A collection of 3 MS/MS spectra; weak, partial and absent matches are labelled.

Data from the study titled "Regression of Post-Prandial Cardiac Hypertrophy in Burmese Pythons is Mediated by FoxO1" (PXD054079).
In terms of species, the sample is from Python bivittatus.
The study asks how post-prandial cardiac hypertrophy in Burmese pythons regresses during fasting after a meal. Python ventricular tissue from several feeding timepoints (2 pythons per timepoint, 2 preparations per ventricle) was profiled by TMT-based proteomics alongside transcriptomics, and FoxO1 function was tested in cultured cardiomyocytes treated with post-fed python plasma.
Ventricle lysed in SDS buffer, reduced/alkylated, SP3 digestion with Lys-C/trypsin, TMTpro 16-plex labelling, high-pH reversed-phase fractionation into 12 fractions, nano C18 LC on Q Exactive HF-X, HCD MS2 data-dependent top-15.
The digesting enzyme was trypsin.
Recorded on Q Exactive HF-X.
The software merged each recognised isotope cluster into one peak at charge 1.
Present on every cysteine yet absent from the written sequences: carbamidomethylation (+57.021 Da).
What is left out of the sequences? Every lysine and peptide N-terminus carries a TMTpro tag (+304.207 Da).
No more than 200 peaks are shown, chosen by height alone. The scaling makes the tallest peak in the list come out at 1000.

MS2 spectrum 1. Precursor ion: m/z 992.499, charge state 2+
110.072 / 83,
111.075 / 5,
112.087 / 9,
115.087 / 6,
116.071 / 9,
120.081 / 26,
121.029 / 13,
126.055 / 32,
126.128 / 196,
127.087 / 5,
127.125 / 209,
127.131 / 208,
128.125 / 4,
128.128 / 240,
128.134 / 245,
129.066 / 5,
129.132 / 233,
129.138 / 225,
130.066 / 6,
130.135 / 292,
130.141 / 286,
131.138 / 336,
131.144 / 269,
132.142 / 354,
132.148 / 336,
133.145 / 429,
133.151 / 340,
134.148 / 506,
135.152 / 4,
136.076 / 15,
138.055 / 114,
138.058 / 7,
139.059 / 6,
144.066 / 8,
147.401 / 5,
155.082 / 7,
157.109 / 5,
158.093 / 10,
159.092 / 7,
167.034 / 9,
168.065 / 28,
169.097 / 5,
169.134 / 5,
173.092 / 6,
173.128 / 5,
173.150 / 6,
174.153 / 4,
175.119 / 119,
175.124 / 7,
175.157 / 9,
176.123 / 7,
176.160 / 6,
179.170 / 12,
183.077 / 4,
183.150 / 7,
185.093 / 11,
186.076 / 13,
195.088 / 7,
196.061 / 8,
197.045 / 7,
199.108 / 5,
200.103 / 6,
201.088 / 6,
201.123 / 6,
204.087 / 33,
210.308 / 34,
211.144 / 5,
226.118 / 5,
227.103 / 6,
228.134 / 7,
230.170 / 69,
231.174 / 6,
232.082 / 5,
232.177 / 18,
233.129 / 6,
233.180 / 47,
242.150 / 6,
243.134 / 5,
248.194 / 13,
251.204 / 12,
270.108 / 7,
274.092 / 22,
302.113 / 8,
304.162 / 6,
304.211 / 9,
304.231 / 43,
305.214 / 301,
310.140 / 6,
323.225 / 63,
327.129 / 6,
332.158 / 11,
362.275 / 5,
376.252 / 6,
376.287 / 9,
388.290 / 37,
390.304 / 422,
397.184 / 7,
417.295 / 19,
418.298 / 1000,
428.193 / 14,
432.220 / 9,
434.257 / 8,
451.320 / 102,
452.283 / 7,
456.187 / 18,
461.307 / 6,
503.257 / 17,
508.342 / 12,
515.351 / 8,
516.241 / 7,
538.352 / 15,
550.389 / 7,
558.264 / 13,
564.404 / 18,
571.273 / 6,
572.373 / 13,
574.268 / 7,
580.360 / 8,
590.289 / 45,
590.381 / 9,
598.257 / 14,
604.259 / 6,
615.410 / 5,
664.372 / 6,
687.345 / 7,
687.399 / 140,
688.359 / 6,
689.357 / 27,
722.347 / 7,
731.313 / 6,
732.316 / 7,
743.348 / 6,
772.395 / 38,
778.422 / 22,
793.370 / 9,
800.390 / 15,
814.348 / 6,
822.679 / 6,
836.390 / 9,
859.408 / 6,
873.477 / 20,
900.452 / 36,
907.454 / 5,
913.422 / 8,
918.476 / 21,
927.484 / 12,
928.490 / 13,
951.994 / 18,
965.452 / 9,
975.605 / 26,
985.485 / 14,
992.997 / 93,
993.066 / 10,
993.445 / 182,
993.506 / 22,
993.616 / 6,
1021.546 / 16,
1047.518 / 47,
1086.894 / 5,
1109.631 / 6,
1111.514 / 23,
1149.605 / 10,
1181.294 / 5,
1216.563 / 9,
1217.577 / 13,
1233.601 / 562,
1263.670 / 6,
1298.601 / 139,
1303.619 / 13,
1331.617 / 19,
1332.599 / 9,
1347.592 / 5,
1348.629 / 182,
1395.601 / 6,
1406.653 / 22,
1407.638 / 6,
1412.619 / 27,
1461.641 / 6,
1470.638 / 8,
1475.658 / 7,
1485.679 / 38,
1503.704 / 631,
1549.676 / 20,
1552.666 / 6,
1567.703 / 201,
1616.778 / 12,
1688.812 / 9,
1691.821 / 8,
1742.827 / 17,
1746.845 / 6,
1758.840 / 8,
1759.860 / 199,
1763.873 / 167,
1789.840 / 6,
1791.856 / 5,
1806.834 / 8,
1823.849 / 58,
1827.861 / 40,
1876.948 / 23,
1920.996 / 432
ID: IPGN(+0.98)WFQM(+15.99)VSAQER
P(correct): 0.98
Runners-up: none close
Calculated mass: 1982.9845 Da | Protein match: Filamin-C (FLNC, A0A9F5IMK9) | Location: 2163-2176 | Taxon: Python bivittatus
Interpreted peaks: imm. R-17 (112.087), imm. F (120.081), reporter (126.128), reporter (127.125), reporter (127.131), reporter (128.125), reporter (128.128), reporter (128.134), reporter (129.132), reporter (129.138), reporter (130.135), reporter (130.141), reporter (131.138), reporter (131.144), reporter (132.142), reporter (132.148), reporter (133.145), reporter (133.151), reporter (134.148), reporter (135.152), y_1-18 (157.109), y_1-17 (158.093), imm. W (159.092), y_1 (175.119), y_1 iso1 (176.123), int(PGN(+0.98)) (270.108), y_2 (304.162), intact tag (305.214), a_1 (390.304), b_1 (418.298), y_3 (432.220), int(PGN(+0.98)W) (456.187), y_4 (503.257), b_2 (515.351), b_3 (572.373), y_5 (590.289), b_4 (687.399), y_6 (689.357), int(PGN(+0.98)WFQ) (731.313), y_7-64 (772.395), y_7 (836.390), b_5 (873.477), y_8-64 (900.452), y_9-64 (1047.518), y_9 (1111.514), y_10-64 (1233.601), y_11-64 (1348.629), y_11-17 (1395.601), y_11 (1412.619), y_13-17 (1549.676), b_13-18 (1791.856)

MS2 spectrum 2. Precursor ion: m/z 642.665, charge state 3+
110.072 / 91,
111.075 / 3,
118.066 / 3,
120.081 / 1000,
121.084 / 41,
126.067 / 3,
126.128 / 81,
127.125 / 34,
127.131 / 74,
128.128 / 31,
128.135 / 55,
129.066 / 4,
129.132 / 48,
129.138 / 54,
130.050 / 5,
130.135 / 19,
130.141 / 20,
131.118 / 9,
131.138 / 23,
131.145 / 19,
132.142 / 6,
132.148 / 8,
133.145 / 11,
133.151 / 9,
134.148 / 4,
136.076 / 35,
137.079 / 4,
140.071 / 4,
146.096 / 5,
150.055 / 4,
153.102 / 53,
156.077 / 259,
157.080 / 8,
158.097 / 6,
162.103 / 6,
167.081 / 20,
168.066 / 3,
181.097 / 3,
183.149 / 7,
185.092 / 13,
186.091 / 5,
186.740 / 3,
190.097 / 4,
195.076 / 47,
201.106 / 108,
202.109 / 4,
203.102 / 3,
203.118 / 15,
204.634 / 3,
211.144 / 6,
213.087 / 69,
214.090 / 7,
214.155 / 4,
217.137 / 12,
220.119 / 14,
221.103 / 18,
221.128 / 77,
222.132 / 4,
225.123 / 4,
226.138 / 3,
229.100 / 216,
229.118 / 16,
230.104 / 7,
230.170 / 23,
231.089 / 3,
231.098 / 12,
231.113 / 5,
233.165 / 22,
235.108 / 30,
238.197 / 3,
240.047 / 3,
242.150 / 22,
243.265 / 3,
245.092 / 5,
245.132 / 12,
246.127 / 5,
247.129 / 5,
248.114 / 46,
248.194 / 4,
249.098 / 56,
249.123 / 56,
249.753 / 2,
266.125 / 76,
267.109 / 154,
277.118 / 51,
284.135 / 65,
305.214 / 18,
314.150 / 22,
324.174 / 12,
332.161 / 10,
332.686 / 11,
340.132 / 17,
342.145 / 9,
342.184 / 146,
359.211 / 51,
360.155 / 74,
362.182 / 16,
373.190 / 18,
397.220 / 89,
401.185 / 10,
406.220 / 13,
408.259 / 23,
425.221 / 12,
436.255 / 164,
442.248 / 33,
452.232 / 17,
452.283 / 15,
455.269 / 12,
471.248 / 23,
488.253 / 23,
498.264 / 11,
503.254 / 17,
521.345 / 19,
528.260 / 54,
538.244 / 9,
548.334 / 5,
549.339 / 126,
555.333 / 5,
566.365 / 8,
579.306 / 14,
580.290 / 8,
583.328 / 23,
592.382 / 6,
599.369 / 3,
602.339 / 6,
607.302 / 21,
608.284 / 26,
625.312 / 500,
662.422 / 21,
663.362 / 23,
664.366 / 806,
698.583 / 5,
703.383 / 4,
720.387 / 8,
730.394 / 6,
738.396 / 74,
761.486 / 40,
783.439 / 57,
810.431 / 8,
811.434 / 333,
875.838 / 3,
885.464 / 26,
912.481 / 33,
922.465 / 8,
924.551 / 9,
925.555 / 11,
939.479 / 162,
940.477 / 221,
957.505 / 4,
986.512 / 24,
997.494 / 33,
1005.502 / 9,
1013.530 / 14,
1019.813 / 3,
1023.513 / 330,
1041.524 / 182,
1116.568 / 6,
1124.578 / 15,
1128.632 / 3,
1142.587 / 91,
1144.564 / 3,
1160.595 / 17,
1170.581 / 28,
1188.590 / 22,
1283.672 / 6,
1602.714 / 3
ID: MLDFETFLPMLQH
P(correct): 0.99
Runners-up: none close
Calculated mass: 1924.9752 Da | Protein match: Calglandulin (MYL4, A0A9F2NPL7) | Location: 106-118 | Taxon: Python bivittatus
Interpreted peaks: imm. H (110.072), imm. H iso1 (111.075), imm. F (120.081), imm. F iso1 (121.084), reporter (126.128), reporter (127.125), reporter (127.131), reporter (128.128), reporter (128.135), reporter (129.132), reporter (129.138), reporter (130.135), reporter (130.141), reporter (131.138), reporter (131.145), reporter (132.142), reporter (132.148), reporter (133.145), reporter (133.151), reporter (134.148), y_1 (156.077), y_1 iso1 (157.080), int(LP-28) (183.149), int(PM-28) (201.106), int(PM-28) iso1 (202.109), int(ET-28) (203.102), int(LP) (211.144), int(ET-18) (213.087), int(ET-18) iso1 (214.090), int(LQ-28) (214.155), int(ML-28) (217.137), int(TF-28) (221.128), int(TF-28) iso1 (222.132), int(PM) (229.100), int(LD) (229.118), int(PM) iso1 (230.104), int(ET) (231.098), int(TF-18) (231.113), int(LQ) (242.150), int(ML) (245.132), int(TF) (249.123), y_2-18 (266.125), y_2-17 (267.109), int(FE) (277.118), y_2 (284.135), intact tag (305.214), int(LPM) (342.184), int(MLQ) (373.190), y_3 (397.220), a_1 (408.259), b_1 (436.255), int(LPML) (455.269), a_2 (521.345), y_4 (528.260), b_2 (549.339), y_5-17 (608.284), y_5 (625.312), b_3 (664.366), y_6 (738.396), a_4 (783.439), b_4 (811.434), y_7 (885.464), a_5 (912.481), b_5-18 (922.465), b_5 (940.477), y_8 (986.512), a_6 (1013.530), b_6-18 (1023.513), b_6 (1041.524), a_7 (1160.595), b_7-18 (1170.581), b_7 (1188.590), b_8-18 (1283.672)

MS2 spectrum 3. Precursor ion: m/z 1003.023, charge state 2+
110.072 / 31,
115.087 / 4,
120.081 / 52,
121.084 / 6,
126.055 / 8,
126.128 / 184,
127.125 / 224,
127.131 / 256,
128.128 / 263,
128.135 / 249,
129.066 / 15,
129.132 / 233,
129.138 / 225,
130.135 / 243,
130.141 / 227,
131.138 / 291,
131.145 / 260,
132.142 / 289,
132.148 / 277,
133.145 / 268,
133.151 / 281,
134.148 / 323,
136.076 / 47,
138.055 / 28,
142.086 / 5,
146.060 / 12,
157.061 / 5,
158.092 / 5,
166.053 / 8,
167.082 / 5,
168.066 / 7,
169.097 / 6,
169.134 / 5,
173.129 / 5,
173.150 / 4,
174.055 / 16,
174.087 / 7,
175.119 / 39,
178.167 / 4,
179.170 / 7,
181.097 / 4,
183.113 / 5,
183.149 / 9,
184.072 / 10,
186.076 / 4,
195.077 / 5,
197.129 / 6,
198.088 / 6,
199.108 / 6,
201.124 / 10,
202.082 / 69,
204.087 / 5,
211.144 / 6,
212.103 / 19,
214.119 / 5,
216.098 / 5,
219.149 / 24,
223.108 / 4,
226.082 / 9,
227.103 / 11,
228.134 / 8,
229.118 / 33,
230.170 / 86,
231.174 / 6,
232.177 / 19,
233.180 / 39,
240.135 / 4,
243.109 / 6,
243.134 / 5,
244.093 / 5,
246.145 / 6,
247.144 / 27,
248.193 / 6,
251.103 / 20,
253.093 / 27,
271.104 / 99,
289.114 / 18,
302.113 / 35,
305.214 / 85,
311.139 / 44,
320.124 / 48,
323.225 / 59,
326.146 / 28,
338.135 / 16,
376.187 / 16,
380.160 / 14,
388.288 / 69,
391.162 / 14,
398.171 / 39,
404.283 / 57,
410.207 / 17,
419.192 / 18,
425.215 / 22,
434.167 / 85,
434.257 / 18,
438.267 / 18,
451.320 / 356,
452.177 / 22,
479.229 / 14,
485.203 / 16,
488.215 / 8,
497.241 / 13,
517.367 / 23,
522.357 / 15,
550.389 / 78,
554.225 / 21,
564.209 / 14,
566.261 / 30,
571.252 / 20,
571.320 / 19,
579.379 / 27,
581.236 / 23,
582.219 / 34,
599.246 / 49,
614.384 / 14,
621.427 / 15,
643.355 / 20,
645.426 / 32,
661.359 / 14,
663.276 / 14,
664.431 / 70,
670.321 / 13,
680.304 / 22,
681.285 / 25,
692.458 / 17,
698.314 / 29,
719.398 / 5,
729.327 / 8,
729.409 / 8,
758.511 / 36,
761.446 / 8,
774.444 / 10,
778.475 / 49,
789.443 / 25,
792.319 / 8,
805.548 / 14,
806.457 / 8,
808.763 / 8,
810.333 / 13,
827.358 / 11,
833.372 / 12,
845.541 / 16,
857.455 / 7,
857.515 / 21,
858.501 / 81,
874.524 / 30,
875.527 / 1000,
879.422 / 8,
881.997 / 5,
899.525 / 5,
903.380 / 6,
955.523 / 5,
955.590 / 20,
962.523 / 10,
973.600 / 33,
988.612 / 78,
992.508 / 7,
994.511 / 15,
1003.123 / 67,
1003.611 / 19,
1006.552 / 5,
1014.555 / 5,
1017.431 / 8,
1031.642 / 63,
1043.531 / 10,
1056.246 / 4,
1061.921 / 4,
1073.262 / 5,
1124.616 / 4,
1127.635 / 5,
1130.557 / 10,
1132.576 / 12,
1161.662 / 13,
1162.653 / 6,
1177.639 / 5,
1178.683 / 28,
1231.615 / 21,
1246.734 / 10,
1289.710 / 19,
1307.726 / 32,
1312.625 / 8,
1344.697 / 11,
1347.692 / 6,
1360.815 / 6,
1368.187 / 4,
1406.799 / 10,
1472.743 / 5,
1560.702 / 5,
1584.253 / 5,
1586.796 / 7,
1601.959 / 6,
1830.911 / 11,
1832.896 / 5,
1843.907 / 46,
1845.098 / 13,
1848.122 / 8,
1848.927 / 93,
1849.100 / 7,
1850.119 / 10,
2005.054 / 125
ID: none found